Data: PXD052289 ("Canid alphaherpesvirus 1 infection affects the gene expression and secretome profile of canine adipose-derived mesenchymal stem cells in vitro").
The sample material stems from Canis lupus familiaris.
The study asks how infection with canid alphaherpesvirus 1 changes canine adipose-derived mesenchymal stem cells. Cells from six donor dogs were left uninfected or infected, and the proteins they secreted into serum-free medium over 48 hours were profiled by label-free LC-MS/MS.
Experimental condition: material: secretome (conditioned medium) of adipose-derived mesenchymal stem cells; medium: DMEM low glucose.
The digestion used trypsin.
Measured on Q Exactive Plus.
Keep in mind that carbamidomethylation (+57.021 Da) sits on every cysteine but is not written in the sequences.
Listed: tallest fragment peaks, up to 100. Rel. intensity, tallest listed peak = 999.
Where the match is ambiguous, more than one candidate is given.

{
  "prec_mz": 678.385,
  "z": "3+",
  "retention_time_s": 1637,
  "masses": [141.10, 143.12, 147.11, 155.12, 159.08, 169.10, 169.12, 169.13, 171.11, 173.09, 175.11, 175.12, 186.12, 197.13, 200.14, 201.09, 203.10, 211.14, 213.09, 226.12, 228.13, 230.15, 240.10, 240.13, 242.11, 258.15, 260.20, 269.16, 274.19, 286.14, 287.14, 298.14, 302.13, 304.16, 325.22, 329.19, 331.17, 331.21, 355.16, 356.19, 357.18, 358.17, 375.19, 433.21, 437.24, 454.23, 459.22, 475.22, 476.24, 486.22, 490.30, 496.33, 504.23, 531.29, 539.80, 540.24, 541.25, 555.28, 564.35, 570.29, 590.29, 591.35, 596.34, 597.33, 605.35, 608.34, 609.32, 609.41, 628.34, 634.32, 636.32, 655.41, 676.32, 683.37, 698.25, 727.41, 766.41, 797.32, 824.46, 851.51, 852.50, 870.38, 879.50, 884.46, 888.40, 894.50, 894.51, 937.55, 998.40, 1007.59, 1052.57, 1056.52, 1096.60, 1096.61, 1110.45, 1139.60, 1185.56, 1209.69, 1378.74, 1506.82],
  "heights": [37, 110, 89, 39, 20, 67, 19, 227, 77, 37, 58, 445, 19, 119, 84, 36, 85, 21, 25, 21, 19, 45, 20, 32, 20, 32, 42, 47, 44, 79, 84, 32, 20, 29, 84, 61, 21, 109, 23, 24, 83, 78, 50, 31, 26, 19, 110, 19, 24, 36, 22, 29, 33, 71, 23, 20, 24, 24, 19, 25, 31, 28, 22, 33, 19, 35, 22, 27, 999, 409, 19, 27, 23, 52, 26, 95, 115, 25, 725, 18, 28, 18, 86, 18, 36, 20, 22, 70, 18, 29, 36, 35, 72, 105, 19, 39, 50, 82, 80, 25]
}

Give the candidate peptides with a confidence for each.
{"TTKPVKPAASDLPVPAEGVR": "99%"}

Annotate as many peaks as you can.
141.10 is internal-PA-CO; 159.08 is internal-AS; 169.10 is internal-PA; 169.13 is internal-PV-CO; 173.09 is internal-AE-CO; 175.11 is a2+; 175.12 is y1+; 197.13 is internal-PV; 201.09 is internal-AE; 203.10 is b2+; 211.14 is internal-LP; 230.15 is internal-TK; 240.13 is internal-PAA; 274.19 is y2+; 286.14 is internal-EGV; 298.14 is internal-PAE; 325.22 is internal-KPV; 331.21 is y3+; 355.16 is internal-PAEG; 357.18 is internal-AEGV; 454.23 is internal-PAEGV; 531.29 is y5+; 539.80 is b11-H2O++; 555.28 is internal-PAASDL; 564.35 is internal-PVKPAA; 596.34 is b12-H2O++; 605.35 is b12++; 628.34 is y6+; 655.41 is b6+; 727.41 is y7+; 824.46 is y8+; 937.55 is y9+; 1052.57 is y10+; 1096.60 is b11+; 1139.60 is y11+; 1209.69 is b12+; 1378.74 is y14+; 1506.82 is y15+